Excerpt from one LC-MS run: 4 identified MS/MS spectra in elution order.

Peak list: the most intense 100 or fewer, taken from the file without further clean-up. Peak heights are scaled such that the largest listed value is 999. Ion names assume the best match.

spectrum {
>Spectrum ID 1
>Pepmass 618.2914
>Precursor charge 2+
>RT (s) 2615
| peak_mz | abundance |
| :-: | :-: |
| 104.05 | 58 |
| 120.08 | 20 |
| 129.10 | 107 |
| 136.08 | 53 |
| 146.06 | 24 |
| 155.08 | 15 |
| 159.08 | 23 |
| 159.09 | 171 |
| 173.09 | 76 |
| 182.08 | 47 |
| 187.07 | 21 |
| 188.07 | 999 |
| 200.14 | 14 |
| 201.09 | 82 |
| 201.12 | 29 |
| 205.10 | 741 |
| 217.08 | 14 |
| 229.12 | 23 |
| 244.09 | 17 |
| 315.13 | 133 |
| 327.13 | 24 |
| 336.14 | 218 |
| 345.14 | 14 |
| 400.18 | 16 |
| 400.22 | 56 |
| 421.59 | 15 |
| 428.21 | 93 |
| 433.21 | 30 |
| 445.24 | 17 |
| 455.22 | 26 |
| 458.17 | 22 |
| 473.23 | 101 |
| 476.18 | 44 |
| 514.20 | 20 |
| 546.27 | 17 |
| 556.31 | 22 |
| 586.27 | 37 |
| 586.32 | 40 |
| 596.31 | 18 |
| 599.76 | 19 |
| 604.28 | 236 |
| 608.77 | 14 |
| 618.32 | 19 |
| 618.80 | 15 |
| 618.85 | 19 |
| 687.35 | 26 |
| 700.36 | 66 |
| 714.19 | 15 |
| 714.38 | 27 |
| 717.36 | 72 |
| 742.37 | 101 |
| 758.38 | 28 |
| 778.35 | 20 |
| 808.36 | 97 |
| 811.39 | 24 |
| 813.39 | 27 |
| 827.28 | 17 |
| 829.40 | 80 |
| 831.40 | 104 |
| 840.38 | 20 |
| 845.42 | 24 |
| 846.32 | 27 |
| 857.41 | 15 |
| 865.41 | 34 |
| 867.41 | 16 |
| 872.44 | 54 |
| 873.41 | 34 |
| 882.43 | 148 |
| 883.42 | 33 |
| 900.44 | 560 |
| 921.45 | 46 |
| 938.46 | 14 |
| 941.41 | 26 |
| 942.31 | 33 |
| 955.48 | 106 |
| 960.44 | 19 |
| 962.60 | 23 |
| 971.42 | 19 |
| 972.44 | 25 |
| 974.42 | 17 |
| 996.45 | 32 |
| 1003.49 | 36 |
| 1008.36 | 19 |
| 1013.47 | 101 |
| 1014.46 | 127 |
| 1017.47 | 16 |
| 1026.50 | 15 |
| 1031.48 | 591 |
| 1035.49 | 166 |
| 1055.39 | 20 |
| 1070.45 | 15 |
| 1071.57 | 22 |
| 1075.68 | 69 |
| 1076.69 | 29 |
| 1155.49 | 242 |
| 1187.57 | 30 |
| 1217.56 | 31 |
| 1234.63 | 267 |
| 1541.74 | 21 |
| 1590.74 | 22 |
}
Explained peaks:
ion	m/z
Imm-M	104.05
int SA	159.08
Imm-W	159.09
a2	173.09
int GE	187.07
b2	201.09
y1	205.10
int ES	217.08
int EN	244.09
b3	315.13
y2	336.14
int GESA	345.14
a4	400.22
b4	428.21
b5	556.31
b6-17	596.31
a7	714.38
b7	742.37
y7	808.36
b8-18	811.39
b8	829.40
a9	872.44
b9-18	882.43
b9	900.44
y8	921.45
a10	1003.49
b10-18	1013.47
b10-17	1014.46
y9-18	1017.47
b10	1031.48
y9	1035.49
Peptide matches:
* AENLKGESAMW: 0.99

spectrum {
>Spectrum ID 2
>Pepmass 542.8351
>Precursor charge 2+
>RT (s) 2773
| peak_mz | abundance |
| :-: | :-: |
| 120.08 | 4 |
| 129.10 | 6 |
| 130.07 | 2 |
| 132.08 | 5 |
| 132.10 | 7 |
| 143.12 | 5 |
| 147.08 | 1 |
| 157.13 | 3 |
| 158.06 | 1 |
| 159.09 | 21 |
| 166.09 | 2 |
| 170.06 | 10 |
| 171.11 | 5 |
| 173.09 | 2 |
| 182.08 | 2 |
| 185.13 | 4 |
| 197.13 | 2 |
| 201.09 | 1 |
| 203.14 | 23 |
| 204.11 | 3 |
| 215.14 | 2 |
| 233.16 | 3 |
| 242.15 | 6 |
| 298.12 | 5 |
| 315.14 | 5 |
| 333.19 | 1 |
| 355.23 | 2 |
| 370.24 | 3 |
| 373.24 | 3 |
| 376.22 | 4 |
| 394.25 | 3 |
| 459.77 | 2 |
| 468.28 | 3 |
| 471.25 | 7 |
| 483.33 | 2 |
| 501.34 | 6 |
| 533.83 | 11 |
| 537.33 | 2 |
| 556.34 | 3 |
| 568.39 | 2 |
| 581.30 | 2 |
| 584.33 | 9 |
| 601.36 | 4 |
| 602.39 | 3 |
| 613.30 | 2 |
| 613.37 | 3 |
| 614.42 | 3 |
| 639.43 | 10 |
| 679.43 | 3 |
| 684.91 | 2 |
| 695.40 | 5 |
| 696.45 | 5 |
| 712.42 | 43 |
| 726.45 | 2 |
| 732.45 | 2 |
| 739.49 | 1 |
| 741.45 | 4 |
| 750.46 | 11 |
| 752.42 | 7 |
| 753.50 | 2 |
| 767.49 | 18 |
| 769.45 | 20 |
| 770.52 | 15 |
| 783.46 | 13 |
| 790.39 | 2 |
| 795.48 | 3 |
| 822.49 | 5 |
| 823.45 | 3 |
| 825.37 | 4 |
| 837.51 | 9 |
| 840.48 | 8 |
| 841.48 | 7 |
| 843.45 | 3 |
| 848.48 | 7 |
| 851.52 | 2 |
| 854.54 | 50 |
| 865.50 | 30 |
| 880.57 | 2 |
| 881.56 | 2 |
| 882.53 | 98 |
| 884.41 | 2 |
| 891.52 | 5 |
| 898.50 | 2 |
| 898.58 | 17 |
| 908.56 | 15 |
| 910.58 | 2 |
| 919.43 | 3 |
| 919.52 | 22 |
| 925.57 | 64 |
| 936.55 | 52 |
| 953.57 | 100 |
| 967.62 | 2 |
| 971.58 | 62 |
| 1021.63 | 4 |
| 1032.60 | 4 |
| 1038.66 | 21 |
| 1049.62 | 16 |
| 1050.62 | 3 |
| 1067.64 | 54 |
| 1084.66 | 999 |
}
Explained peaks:
ion	m/z
y1	132.10
Imm-W	159.09
y2-18	185.13
y2	203.14
int GLA	242.15
b2-17	298.12
b2	315.14
y4-18	355.23
int KGLA	370.24
y4	373.24
b6-18^2+	376.22
b8-18^2+	468.28
b3	471.25
y5	501.34
parent-18^2+	533.83
a4	556.34
b4	584.33
y6	614.42
b5-17	695.40
b5	712.42
a6	741.45
b6-17	752.42
y7-17	753.50
b6	769.45
y7	770.52
a7	854.54
b7-17	865.50
y8-17	881.56
b7	882.53
y8	898.58
a8	925.57
b8-17	936.55
b8	953.57
parent	1084.66
Peptide matches:
* WQRLKGLAL: 0.99

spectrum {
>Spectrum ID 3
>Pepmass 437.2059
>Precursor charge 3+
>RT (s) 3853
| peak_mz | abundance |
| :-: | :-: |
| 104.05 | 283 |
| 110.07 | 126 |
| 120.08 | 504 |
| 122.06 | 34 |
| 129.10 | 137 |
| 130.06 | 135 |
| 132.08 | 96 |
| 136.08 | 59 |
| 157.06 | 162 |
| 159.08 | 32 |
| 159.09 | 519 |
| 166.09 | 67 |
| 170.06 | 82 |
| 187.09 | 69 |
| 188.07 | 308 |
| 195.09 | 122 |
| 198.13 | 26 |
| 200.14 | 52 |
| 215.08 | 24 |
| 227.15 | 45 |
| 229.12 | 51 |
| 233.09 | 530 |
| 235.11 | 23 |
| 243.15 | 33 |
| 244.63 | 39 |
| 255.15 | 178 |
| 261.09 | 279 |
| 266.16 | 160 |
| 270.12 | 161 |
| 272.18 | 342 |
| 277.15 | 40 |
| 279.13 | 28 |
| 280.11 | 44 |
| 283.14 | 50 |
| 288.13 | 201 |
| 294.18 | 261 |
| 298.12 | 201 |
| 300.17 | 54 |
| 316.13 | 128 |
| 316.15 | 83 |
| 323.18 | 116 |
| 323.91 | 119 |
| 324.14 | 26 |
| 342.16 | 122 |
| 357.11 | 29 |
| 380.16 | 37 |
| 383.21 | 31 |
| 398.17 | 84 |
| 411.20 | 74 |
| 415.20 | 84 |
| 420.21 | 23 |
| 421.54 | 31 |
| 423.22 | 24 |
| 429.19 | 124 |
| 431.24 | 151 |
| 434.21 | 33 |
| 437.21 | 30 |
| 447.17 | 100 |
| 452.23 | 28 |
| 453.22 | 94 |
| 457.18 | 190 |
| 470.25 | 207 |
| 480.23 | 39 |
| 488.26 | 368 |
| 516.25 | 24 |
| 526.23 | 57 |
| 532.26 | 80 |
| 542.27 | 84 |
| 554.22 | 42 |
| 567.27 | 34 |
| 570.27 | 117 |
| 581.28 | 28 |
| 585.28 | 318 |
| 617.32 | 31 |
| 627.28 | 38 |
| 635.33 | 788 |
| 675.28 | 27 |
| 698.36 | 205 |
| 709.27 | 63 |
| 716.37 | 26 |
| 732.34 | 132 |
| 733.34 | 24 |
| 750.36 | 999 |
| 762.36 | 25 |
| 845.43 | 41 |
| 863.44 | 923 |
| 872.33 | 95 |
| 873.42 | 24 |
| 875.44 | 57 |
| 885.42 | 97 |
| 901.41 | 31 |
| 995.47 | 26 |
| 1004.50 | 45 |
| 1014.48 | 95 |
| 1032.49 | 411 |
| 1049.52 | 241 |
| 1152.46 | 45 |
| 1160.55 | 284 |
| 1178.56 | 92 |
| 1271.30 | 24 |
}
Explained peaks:
ion	m/z
Imm-M	104.05
Imm-H	110.07
Imm-F	120.08
Imm-W	159.09
y1	166.09
int GH	195.09
int LD	229.12
a2	233.09
y4^2+	244.63
b2	261.09
int HK	266.16
int WL-28	272.18
y2-17	277.15
int EW-28	288.13
y2	294.18
int EW-18	298.12
int WL	300.17
int EW	316.13
int GHK	323.18
int FGH	342.16
int WLD	415.20
y7-18^2+	423.22
y3	431.24
b3	447.17
int DFGH	457.18
y4-18	470.25
y4	488.26
y5	635.33
b5	675.28
y6-18	732.34
y6-18 M+1	733.34
y6	750.36
y7-18	845.43
y7	863.44
y8-17	1032.49
y8	1049.52
y9-18	1160.55
y9	1178.56
Peptide matches:
* MEWLDFGHKF: 0.99

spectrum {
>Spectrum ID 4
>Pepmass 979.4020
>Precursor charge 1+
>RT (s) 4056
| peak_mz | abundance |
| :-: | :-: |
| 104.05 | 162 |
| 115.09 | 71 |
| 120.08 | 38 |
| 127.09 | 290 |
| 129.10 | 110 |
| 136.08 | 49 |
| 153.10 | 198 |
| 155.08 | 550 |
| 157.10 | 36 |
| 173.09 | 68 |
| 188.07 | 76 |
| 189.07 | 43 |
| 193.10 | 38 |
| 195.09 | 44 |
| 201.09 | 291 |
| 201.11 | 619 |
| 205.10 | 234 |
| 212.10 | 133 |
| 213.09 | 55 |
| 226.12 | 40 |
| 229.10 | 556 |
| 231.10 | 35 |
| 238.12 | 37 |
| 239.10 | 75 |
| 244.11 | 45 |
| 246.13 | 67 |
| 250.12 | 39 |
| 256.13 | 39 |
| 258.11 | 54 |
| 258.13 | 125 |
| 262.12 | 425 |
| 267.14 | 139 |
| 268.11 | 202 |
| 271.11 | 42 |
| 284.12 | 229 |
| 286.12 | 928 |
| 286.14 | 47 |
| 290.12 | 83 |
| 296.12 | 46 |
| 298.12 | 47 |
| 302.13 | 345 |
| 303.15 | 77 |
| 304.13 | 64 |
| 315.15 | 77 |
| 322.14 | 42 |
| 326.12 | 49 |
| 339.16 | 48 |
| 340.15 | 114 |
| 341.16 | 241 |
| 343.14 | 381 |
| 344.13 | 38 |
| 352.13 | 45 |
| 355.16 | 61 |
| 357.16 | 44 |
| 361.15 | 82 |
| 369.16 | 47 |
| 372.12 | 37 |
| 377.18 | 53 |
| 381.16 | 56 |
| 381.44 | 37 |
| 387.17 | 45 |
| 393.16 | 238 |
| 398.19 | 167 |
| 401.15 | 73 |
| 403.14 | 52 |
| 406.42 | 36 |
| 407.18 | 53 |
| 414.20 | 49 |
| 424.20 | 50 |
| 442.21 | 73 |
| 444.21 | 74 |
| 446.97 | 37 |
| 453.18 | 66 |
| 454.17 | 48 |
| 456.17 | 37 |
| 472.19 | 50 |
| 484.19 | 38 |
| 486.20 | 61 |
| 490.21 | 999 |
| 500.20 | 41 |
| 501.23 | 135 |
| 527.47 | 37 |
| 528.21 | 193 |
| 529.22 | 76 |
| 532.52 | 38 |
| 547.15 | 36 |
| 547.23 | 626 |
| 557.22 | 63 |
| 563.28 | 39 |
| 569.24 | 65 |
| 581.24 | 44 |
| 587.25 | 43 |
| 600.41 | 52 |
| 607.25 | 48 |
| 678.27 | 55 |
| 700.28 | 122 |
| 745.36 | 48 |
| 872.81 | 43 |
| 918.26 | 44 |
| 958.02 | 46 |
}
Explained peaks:
ion	m/z
Imm-M	104.05
a2	173.09
b2	201.09
y1	205.10
y2-18	244.11
y2	262.12
int MGP	286.12
int TMG	290.12
b3	302.13
int GPMG	343.14
int TMGP	387.17
y3	393.16
y4	490.21
y5	547.23
b6-18	569.24
b6	587.25
y6	678.27
b7-18	700.28
Peptide matches:
* AETMGPMGW: 0.99

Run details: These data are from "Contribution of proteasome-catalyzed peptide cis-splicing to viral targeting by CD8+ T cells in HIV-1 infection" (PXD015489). The biological material was derived from Homo sapiens. A protease was not used on the sample before the peptides were measured. Measured on Orbitrap Fusion Lumos.